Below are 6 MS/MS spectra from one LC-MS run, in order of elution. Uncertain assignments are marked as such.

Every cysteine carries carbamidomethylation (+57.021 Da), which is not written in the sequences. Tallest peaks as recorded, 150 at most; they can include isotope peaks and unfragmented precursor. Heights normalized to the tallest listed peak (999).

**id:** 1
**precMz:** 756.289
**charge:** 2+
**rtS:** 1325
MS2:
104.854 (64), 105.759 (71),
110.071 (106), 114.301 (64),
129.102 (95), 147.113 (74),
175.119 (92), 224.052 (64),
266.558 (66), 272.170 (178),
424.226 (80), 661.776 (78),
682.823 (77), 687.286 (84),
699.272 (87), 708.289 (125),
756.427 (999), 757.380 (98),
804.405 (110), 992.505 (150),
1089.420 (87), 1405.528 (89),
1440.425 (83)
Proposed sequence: not identified

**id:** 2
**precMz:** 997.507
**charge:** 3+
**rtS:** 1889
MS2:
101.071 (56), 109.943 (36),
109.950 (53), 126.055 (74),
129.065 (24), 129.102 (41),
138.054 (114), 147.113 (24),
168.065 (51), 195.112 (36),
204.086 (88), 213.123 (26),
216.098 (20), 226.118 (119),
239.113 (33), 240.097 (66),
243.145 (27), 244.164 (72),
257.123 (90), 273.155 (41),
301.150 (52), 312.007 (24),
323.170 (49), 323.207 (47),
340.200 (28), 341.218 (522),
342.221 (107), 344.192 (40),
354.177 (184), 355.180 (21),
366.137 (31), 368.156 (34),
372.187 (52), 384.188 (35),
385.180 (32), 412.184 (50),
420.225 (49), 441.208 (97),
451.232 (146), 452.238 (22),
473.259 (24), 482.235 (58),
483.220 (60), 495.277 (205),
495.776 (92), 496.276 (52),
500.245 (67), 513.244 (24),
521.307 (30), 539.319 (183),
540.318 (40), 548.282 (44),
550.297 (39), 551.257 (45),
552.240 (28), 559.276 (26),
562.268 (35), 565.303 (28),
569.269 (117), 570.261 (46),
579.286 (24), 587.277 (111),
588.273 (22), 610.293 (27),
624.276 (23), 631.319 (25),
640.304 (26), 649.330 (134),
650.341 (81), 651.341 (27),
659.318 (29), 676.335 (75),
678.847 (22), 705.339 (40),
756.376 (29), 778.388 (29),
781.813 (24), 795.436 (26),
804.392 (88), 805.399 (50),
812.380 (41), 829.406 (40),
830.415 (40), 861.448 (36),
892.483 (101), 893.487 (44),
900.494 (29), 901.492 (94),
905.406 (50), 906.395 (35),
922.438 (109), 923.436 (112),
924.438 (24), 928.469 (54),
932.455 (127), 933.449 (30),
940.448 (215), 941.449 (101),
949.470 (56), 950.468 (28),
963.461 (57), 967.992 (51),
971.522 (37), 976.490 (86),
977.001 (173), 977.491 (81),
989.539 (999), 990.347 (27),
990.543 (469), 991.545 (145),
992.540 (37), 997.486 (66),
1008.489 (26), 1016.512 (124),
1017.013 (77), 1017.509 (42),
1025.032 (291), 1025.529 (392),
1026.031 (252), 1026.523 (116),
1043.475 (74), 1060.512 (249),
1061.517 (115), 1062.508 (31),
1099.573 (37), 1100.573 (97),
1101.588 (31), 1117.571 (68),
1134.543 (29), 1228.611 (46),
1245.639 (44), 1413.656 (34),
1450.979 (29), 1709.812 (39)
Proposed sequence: unknown

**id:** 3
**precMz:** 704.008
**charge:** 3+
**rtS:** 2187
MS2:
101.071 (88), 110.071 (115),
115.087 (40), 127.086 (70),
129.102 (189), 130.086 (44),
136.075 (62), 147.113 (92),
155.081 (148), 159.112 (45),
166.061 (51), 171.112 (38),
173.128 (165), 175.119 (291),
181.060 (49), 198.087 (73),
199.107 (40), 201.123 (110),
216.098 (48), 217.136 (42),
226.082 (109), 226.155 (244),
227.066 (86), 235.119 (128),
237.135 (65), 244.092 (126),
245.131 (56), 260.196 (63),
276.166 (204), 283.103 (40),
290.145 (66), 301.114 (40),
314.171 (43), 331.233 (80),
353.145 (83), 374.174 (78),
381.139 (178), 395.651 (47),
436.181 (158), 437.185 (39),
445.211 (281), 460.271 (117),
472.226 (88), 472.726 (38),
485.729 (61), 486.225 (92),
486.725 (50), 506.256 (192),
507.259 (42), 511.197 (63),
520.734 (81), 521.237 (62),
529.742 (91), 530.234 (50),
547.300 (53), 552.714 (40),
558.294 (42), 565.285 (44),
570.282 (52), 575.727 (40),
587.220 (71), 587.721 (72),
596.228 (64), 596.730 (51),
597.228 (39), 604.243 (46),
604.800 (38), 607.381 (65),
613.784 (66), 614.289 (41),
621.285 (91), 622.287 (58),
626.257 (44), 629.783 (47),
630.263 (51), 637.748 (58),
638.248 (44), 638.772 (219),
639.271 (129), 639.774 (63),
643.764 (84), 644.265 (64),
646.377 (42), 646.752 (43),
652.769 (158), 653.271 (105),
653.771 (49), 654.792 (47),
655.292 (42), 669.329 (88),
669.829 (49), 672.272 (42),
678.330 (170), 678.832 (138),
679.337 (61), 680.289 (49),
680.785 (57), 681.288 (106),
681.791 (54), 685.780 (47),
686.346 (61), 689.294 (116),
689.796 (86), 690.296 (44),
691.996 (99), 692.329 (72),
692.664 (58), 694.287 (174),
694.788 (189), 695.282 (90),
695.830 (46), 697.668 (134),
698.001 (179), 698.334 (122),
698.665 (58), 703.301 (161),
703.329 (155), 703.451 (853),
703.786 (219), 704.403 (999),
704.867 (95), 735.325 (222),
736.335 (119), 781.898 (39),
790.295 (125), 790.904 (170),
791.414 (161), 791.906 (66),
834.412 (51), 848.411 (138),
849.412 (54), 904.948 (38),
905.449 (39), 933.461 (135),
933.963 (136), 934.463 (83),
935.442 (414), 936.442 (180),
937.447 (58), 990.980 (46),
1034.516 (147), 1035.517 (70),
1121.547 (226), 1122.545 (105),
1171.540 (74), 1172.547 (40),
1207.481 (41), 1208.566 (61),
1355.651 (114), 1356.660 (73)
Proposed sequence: unknown

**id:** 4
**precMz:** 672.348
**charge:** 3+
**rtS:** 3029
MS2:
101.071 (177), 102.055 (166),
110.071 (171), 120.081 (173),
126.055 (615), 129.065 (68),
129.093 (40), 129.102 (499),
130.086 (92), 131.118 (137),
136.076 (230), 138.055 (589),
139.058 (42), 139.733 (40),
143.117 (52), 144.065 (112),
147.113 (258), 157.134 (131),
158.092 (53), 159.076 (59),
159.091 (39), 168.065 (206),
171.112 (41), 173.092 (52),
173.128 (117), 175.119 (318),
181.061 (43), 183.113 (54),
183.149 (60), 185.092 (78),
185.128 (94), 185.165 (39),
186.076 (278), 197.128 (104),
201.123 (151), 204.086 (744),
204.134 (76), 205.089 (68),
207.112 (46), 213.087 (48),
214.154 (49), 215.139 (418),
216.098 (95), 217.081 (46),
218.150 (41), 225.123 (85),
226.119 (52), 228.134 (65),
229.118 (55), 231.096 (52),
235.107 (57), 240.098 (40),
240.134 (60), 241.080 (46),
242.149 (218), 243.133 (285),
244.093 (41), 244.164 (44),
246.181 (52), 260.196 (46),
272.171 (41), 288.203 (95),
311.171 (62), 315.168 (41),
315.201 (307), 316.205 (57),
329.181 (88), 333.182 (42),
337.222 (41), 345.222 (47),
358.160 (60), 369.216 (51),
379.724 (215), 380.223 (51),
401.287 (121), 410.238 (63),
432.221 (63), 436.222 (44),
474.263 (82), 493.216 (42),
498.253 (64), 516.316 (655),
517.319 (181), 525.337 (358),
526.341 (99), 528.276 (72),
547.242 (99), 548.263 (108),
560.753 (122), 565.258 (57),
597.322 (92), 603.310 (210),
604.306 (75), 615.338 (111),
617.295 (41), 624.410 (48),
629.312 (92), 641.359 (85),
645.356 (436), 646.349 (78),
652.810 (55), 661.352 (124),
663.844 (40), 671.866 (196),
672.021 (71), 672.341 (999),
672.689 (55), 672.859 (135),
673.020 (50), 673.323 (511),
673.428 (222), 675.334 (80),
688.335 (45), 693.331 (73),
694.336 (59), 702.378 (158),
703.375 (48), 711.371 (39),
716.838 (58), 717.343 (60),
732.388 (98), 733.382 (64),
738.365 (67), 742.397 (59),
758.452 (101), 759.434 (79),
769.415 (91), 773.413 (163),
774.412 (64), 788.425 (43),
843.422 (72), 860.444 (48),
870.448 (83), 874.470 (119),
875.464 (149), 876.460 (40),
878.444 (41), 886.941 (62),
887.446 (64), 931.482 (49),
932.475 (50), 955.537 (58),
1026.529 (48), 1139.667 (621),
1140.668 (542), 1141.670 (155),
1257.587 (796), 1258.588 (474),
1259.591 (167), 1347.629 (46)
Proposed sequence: unassigned
Several fragments fit a peptide of similar m/z: LQSPIKEENTTAVEEIGR, 3+, precursor 672.02. Ions: 175.119 is y1, 242.149 is b2, 329.181 is b3, 345.222 is y3, 603.310 is y5, 702.378 is y6, 773.413 is y7

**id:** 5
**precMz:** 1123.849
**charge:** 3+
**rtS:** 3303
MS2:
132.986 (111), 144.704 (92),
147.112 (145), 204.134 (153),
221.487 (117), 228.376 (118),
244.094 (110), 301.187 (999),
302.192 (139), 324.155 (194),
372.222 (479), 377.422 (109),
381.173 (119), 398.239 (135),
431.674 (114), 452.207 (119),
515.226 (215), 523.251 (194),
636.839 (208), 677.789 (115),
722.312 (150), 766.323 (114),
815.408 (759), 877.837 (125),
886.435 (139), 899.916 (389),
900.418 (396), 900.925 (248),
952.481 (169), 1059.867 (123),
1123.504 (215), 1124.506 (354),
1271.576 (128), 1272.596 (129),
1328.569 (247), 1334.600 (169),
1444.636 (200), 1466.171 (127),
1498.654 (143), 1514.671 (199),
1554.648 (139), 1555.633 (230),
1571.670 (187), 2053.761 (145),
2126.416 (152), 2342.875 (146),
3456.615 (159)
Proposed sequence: QDPGTDRTEDSGLAAGPPEAAGENFAPCSVAPGK
Posterior probability: 0.90
Bonds covered: 10 of 33
From protein: FLYWCH family member 2 (FLYWCH2, Q96CP2)
Species: Homo sapiens
Residues the ladder does not order: Q1-D2, P3-A14, P17-F25, P27-V30
Fragment ions: 147.112 is y1, 204.134 is y2, 244.094 is b2, 301.187 is y3, 302.192 is y3 M+1, 324.155 is internal PPE, 372.222 is y4, 381.173 is internal GPPE, 515.226 is internal PCSVA, 523.251 is internal PPEAAG, 677.789 is b13-H2O^2, 722.312 is b14^2, 815.408 is y8, 886.435 is y9, 899.916 is y18^2, 900.418 is y18^2 M+1, 900.925 is y18^2 M+2, 1514.671 is b15, 1554.648 is b16-NH3, 1571.670 is b16

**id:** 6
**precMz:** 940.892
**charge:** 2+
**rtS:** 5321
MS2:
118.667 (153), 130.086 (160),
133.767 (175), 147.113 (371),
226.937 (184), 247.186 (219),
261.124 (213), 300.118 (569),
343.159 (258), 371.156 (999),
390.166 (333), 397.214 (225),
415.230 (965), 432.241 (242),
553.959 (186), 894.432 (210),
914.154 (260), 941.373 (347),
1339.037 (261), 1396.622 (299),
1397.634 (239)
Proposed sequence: unassigned

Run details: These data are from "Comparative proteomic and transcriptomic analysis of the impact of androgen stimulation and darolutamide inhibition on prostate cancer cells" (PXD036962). Taxon: Homo sapiens. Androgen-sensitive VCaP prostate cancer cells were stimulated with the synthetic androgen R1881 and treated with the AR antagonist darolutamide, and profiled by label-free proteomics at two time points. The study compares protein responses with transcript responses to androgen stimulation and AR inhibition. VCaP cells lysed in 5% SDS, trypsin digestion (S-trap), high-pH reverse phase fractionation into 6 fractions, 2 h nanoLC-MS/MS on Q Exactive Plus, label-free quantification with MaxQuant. Conditions of this sample: strain: VCaP; material: prostate cancer cell line. The proteins were cleaved with trypsin. Fragment spectra were generated by HCD and measured on Q Exactive Plus.